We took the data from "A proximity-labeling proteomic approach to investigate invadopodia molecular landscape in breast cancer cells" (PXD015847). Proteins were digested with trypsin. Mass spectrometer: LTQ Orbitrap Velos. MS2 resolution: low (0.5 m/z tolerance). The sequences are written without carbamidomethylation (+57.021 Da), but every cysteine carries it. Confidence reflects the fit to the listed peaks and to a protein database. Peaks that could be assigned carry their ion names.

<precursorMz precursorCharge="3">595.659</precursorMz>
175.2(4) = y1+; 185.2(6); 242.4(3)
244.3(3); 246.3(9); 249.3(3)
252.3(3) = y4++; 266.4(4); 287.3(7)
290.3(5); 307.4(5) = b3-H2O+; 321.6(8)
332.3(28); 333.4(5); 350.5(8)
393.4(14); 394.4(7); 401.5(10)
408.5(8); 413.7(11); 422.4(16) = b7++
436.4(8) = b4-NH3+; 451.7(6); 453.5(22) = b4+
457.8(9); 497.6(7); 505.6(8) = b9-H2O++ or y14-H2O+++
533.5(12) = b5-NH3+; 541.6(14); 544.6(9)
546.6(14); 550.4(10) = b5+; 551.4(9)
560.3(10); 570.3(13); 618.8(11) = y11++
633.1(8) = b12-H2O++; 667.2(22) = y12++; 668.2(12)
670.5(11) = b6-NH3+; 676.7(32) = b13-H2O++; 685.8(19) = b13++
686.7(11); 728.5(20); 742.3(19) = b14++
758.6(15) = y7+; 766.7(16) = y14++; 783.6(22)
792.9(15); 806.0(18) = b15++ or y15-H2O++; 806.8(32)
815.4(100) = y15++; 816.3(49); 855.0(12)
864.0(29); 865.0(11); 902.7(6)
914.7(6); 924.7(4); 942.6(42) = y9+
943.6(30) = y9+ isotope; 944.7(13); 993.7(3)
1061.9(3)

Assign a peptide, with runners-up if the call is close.
RPAQPHRPSPASSLQR, probability 99%